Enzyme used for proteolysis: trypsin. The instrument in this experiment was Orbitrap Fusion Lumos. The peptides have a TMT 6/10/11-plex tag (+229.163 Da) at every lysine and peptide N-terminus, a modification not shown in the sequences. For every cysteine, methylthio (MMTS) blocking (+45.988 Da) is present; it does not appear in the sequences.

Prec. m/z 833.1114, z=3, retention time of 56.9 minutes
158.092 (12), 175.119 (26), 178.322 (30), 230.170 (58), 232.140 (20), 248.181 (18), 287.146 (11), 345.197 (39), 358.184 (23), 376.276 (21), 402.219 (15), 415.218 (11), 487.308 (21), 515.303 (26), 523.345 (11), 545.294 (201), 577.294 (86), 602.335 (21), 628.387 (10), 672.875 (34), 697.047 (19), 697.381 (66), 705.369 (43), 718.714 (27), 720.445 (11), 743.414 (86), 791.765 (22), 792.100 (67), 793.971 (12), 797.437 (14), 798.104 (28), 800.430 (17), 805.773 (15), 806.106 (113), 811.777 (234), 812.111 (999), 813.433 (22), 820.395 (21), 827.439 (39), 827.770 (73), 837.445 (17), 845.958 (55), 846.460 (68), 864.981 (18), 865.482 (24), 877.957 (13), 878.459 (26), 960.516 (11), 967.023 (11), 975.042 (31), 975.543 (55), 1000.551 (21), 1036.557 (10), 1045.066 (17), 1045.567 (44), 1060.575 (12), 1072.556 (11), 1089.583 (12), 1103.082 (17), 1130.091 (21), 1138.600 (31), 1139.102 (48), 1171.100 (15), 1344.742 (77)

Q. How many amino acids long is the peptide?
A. 18 residues.

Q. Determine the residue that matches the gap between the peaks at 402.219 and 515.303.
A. Delta = 113.084; match: leucine or isoleucine (L/I) (residue mass 113.084).

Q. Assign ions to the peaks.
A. 158.092 y1-NH3, 175.119 y1, 230.170 intact tag, 232.140 y2, 345.197 b1, 402.219 b2, 487.308 a3, 515.303 b3, 545.294 y10-CH4SO(2+), 577.294 y10(2+), 628.387 b4, 672.875 b8(2+), 705.369 y7-CH4SO, 743.414 b5, 811.777 p-CH4SO(3+), 820.395 y8-CH4SO, 827.439 p-NH3(3+), 827.770 p-NH3(3+)+i, 845.958 y13-CH4SO(2+), 846.460 y13-CH4SO(2+)+i, 864.981 b11(2+), 865.482 b11(2+)+i, 877.957 y13(2+), 878.459 y13(2+)+i, 1089.583 y10-CH4SO, 1344.742 b8

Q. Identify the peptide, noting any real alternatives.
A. {"DGIIDKEDLRDTFAAM[Oxidation]GR": "very high, 99%"}

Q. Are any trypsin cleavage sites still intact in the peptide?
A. 2 missed: after K6 and R10.

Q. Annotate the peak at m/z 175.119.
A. Peak at m/z 175.119, assigned y1: the last residue (R), charge 1+.